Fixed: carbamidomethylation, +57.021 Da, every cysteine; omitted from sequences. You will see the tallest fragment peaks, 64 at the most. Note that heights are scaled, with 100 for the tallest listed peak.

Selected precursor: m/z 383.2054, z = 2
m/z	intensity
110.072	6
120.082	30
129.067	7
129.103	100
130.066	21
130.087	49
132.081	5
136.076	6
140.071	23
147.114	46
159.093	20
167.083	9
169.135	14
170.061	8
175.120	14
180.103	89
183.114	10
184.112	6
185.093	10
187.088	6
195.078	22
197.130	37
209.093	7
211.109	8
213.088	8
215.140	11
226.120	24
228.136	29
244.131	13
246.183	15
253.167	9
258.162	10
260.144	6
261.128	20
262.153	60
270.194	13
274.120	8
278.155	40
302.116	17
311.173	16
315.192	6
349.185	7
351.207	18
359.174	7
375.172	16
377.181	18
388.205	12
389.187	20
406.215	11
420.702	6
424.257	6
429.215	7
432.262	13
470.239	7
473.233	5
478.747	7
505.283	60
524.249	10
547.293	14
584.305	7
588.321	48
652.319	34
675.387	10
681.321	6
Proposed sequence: LM(ox)VQMK
Confidence in the match: 99%
Close rivals: none found
PTMs: oxidation on M2 | Molecular formula: C32H60N8O9S2 | Theoretical neutral mass: 764.3925 Da | Backbone bonds with an ion: 5 of 5 | Protein: GRIP and coiled-coil domain-containing protein 2 (GCC2, Q8IWJ2) | Location: 669-674 | Protein's organism: Homo sapiens
Fragment matches:
  129.103 y1-H2O
  130.087 y1-NH3
  147.114 y1
  197.130 b2-CH4SO
  260.144 y2-H2O
  261.128 b2
  278.155 y2
  351.207 parent-CH4SO++
  359.174 internal VQM
  375.172 internal M(ox)VQ
  388.205 y3-H2O
  389.187 y3-NH3
  406.215 y3
  424.257 b4-CH4SO
  505.283 y4
  588.321 y5-CH4SO
  652.319 y5

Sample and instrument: Source organism: Homo sapiens. Protease: trypsin. The peptide ions were fragmented by HCD.